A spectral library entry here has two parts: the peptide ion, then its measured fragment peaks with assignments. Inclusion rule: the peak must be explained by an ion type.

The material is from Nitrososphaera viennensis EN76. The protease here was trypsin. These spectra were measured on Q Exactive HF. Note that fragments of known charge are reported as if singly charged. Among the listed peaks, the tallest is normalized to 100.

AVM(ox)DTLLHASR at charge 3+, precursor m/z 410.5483
86.097 21 L/I immonium
110.071 13 H immonium
143.118 100 a2+
171.113 25 b2+
175.119 9 y1+
199.071 7 int DT-H2O
217.082 5 int DT
235.627 15 y4++
262.151 9 y2+
263.069 18 int M(ox)D
318.148 6 b3+
333.188 30 y3+
346.107 6 int M(ox)DT-H2O
364.117 9 int M(ox)DT
470.246 67 y4+
583.331 55 y5+
696.414 33 y6+
779.452 7 y7-H2O+
797.462 32 y7+
912.489 31 y8+
995.523 38 y9-CH4SO+
1059.523 42 y9+
1094.595 10 y10-CH4SO+
1158.591 9 y10+
Assignment confidence: secure, 99%